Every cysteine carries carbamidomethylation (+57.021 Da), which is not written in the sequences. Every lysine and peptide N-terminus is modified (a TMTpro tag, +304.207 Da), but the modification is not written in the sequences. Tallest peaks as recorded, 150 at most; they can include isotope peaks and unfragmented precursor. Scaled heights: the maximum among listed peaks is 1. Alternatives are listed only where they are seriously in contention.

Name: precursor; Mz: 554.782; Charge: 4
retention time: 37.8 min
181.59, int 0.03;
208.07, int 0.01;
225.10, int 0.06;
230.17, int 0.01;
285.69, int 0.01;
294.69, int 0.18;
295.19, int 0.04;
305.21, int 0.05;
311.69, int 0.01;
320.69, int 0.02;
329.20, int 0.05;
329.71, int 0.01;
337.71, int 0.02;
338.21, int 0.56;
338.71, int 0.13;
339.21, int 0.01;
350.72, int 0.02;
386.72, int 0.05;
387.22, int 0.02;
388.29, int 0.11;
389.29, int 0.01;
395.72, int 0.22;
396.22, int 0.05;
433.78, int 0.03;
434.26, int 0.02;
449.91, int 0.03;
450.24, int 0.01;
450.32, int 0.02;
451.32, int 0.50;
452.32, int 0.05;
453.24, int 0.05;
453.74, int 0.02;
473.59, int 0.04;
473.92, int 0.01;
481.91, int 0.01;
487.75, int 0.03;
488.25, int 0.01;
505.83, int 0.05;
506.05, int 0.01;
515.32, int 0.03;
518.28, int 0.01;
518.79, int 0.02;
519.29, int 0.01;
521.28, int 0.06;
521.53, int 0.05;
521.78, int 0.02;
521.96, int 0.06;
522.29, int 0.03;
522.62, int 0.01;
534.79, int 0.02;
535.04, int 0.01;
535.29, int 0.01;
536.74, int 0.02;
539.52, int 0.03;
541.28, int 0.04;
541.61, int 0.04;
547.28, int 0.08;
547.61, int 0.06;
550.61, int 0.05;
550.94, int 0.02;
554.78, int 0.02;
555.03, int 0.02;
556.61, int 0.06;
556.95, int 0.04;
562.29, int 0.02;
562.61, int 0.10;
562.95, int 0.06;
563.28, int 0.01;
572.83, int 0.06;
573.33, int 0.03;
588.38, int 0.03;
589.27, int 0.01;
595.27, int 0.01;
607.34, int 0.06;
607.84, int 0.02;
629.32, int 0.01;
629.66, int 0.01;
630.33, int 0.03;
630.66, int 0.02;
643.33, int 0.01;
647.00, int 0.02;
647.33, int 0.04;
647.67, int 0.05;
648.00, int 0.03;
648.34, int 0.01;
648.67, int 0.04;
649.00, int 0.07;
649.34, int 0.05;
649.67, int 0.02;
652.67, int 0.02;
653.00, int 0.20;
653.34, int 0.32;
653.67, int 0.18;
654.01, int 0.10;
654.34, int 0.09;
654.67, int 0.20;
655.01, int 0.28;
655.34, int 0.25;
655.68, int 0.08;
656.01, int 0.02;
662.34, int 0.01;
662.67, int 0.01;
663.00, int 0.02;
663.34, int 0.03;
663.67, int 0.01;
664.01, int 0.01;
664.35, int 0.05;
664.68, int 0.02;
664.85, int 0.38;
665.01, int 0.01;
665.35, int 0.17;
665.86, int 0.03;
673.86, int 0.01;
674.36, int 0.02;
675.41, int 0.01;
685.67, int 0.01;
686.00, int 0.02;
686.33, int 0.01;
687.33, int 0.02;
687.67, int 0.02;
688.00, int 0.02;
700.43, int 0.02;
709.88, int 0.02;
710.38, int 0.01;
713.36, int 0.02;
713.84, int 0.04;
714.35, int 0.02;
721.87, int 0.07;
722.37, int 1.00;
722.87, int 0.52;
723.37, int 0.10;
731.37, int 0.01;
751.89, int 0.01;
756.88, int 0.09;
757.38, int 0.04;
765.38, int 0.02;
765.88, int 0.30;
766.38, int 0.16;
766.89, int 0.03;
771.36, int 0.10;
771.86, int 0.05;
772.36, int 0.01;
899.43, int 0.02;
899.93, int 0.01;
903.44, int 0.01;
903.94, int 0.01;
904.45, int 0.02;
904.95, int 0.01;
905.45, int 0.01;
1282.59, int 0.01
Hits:
1) EKYDS[Phospho]DDSHK (prob. 0.99)
PTMs: phosphorylation on S5
Explained intensity: 56%
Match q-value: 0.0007
Protein's organism: Plasmodium falciparum
Order taken from the database: none
Assignments: 225.10 -> int(SH), 294.69 -> y2^2, 295.19 -> y2^2+i, 305.21 -> whole tag, 329.20 -> y3-H2O^2, 329.71 -> y3-H2O^2+i, 338.21 -> y3^2, 338.71 -> y3^2+i, 339.21 -> y3^2+2i, 386.72 -> y4-H2O^2, 387.22 -> y4-H2O^2+i, 395.72 -> y4^2, 396.22 -> y4^2+i, 433.78 -> b2^2, 434.26 -> b1, 451.32 -> y1, 452.32 -> y1+i, 453.24 -> y5^2, 453.74 -> y5^2+i, 487.75 -> y6-H3PO4^2, 488.25 -> y6-H3PO4^2+i, 515.32 -> b3^2, 536.74 -> y6^2, 554.78 -> prec^4, 555.03 -> prec^4+i, 572.83 -> b4^2, 573.33 -> b4^2+i, 588.38 -> y2, 589.27 -> b9^3, 607.34 -> b5-H3PO4^2, 607.84 -> b5-H3PO4^2+i, 664.85 -> b6-H3PO4^2, 665.35 -> b6-H3PO4^2+i, 665.86 -> b6-H3PO4^2+2i, 675.41 -> y3, 713.84 -> b6^2, 714.35 -> b6^2+i, 722.37 -> b7-H3PO4^2, 722.87 -> b7-H3PO4^2+i, 723.37 -> b7-H3PO4^2+2i, 765.88 -> b8-H3PO4^2, 766.38 -> b8-H3PO4^2+i, 766.89 -> b8-H3PO4^2+2i, 771.36 -> b7^2, 771.86 -> b7^2+i, 772.36 -> b7^2+2i

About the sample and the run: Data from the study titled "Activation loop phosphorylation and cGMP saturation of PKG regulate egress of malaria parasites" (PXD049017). Sample: Plasmodium falciparum 3D7. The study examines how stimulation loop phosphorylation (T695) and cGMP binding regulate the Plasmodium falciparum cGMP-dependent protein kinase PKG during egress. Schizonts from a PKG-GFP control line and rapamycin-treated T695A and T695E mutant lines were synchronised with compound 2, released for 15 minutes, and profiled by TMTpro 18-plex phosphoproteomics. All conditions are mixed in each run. Conditions of this sample: strain: 3D7; material: schizonts; treatment: compound 2 for 2 h then washout for 15 min; extract: phosphopeptides (SMOAC TiO2 and Fe-NTA), high pH reversed-phase fraction; tmt mix: PKG-GFP control, pkg T695A and pkg T695E lines (rapamycin treated), 3 biological x 2 technical replicates; fraction: 4. Proteolysis was carried out with trypsin. The instrument in this experiment was Orbitrap Eclipse; ions were fragmented by CID.